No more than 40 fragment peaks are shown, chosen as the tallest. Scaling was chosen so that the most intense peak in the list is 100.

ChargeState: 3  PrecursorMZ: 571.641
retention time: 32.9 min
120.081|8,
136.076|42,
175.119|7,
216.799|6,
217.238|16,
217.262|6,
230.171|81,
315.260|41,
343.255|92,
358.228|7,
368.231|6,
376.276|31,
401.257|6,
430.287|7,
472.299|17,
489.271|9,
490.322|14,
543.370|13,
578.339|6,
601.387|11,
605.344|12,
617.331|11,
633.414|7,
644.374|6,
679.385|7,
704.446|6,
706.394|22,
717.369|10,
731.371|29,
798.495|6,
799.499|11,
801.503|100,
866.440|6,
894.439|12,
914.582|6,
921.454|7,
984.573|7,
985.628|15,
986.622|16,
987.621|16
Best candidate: [TMT6plex]-QMQNYLTDNK[TMT6plex]
Confidence in the match: 0.99
Modified residues: a TMT 6/10/11-plex tag on the N-terminus and a TMT 6/10/11-plex tag on K10
Precursor neutral mass: 1711.901 Da
Stretches of unproven order: none
Fragment assignments: immonium Y 136.076, whole tag 230.171, b1 358.228, y1 376.276, b2 489.271, y2 490.322, y3 605.344, b3 617.331, y4 706.394, b4 731.371, a5 866.440, b5 894.439

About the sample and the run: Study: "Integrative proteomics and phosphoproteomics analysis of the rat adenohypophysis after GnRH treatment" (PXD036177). The sample was prepared from Rattus norvegicus. The sample: material: adenohypophysis; multiplexed conditions: negative control and GnRH (gonadorelin) treated. The protein sample was treated with trypsin for digestion. Fragmentation: HCD; instrument: Q Exactive HF.